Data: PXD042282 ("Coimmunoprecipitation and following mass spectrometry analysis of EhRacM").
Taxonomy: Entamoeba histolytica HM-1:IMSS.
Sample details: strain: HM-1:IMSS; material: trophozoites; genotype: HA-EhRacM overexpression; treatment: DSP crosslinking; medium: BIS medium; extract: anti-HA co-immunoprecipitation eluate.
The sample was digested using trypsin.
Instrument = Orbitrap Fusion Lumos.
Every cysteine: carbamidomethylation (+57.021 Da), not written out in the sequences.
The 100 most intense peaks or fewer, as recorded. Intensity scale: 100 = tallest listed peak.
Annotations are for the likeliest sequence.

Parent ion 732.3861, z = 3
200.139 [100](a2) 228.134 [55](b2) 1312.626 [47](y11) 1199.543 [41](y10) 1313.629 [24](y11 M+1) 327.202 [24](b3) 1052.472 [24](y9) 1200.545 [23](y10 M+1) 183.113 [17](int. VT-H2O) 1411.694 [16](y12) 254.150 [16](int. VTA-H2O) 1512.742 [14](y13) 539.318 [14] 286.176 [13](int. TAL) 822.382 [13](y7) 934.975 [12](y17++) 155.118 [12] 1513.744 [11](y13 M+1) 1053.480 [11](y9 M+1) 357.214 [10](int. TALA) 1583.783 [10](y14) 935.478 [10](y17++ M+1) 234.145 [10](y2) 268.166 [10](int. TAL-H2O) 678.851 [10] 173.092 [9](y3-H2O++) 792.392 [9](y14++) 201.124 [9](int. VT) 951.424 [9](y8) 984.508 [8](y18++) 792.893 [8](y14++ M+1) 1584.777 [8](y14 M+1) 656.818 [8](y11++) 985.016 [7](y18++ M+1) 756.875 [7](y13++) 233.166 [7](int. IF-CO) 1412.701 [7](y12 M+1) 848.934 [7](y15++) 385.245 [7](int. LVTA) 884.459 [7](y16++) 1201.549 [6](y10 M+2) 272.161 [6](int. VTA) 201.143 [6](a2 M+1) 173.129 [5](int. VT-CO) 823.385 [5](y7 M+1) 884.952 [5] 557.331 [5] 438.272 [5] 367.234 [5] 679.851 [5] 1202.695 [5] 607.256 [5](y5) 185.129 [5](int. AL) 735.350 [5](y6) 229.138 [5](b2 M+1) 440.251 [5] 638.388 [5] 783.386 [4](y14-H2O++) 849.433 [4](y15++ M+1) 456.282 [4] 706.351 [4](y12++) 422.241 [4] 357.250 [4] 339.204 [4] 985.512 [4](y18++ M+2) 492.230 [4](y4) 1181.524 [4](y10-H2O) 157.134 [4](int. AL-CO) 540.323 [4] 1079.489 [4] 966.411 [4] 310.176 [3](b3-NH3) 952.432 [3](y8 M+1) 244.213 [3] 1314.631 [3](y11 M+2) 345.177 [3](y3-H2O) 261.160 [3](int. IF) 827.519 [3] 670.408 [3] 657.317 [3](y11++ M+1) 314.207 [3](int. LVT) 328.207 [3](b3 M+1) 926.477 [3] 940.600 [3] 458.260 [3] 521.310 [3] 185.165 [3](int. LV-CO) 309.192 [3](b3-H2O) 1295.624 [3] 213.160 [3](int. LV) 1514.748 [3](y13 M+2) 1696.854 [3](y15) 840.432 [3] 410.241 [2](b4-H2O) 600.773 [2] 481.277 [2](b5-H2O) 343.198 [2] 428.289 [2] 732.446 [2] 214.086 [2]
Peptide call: NLVTALATVIFTESKDEESK (prob. 0.99)
Chemical formula: C96H159N23O35; Precursor mass error: -0.2 ppm; Cleavages seen: 16 of 19; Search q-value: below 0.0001; Protein match: Eukaryotic translation initiation factor 3 subunit C N-terminal domain-containing protein (EHI_140610, C4M3N3); Taxon: Entamoeba histolytica; Precursor neutral mass: 2194.136 Da; Residues the ladder does not order: N1-L2, S19-K20